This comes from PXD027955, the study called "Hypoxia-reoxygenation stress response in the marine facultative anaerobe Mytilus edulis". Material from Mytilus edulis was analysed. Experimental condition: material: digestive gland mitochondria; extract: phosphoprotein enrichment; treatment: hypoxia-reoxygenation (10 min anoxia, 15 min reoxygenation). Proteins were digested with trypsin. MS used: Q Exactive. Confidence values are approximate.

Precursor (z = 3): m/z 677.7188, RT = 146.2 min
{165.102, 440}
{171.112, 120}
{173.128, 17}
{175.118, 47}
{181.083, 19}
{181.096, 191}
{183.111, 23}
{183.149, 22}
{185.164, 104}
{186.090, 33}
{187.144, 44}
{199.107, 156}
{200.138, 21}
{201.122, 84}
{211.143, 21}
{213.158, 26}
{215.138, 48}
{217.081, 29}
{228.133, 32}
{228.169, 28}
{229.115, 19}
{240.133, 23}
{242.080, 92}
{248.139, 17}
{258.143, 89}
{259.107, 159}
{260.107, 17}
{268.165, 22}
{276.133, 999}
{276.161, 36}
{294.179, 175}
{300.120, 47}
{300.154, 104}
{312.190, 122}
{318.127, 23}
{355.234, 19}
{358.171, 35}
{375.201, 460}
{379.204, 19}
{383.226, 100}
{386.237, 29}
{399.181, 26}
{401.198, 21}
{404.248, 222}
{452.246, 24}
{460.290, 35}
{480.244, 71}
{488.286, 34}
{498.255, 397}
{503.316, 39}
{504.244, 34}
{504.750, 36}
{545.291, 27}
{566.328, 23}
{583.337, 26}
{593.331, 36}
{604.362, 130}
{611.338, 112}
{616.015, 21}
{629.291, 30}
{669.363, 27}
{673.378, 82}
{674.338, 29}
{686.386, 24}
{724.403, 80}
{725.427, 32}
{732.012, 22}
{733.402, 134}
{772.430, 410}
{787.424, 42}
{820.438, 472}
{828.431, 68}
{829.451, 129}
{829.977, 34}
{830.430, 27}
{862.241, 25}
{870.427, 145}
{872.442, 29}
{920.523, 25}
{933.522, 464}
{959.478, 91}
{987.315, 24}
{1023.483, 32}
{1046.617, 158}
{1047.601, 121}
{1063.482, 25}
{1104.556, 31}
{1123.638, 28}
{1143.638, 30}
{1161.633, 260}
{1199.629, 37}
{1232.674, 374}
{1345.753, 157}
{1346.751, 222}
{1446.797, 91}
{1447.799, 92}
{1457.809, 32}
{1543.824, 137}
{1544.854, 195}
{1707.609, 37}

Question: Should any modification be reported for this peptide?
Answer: No.

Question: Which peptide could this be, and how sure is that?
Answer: FQVIPTLADILSETVKEK
How sure: confident

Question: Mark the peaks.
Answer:
m/z 171.112: int(PT-CO)
m/z 173.128: int(LS-CO)
m/z 181.096: int(PT-H2O)
m/z 183.111: int(LS-H2O)
m/z 183.149: int(IP-CO)
m/z 185.164: int(VI-CO)
m/z 187.144: int(TL-CO)
m/z 199.107: int(PT)
m/z 200.138: int(QV-CO)
m/z 201.122: int(LS)
m/z 211.143: int(IP)
m/z 213.158: int(VI)
m/z 215.138: int(TL)
m/z 217.081: int(SE)
m/z 228.133: int(QV)
m/z 228.169: int(VK)
m/z 229.115: int(DI)
m/z 248.139: a2
m/z 258.143: y2-H2O
m/z 259.107: b2-NH3
m/z 276.133: b2
m/z 294.179: int(IPT-H2O)
m/z 300.120: int(SET-H2O)
m/z 300.154: int(LAD)
m/z 312.190: int(IPT)
m/z 318.127: int(SET)
m/z 358.171: b3-NH3
m/z 375.201: b3
m/z 383.226: int(PTLA)
m/z 386.237: y3-H2O
m/z 404.248: y3
m/z 460.290: a4
m/z 488.286: b4
m/z 498.255: int(PTLAD)
m/z 503.316: y4
m/z 604.362: y5
m/z 611.338: int(PTLADI)
m/z 669.363: b6-NH3
m/z 673.378: y12^2
m/z 686.386: b6
m/z 733.402: y6
m/z 772.430: y14^2
m/z 820.438: y7
m/z 933.522: y8
m/z 1046.617: y9
m/z 1161.633: y10
m/z 1232.674: y11
m/z 1345.753: y12
m/z 1346.751: y12+i
m/z 1446.797: y13
m/z 1447.799: y13+i